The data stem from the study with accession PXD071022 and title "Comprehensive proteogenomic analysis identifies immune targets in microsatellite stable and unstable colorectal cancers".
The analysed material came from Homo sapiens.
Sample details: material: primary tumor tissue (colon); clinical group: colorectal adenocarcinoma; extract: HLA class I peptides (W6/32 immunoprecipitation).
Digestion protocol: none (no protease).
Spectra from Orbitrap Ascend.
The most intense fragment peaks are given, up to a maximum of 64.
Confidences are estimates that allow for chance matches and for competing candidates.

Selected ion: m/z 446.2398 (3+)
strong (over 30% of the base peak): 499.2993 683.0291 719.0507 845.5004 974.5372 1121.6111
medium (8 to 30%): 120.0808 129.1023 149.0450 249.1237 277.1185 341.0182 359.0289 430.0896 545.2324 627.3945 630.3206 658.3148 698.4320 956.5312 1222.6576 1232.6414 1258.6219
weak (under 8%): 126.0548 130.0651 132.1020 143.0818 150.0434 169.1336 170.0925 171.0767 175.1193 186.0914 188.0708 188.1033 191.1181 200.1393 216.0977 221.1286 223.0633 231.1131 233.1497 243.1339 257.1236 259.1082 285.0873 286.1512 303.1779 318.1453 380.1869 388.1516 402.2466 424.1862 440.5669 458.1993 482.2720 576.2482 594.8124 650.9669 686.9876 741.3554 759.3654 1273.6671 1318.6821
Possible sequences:
1. NTFEFAKPVQR (firm, 99%)
Elemental formula: C61H93N17O17
Theoretical neutral mass: 1335.6935 Da
Precursor mass error: +3.0 ppm
Cleavages seen: 10 of 10
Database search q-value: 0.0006
Residues whose order the peaks leave open: none
Identified fragments: {"499.2993": "y4", "845.5004": "y7", "974.5372": "y8", "1121.6111": "y9", "956.5312": "y8-H2O", "698.4320": "y6", "627.3945": "y5", "120.0808": "imm F", "1222.6576": "y10", "249.1237": "int(TF)", "277.1185": "int(FE)", "259.1082": "int(FE-H2O)", "231.1131": "int(TF-H2O)", "200.1393": "int(AK)", "188.1033": "a2", "221.1286": "int(TF-CO)", "175.1193": "y1", "424.1862": "int(FEF)", "402.2466": "y3", "303.1779": "y2", "216.0977": "b2", "482.2720": "y4-NH3", "440.5669": "precursor-NH3^3+", "286.1512": "y2-NH3"}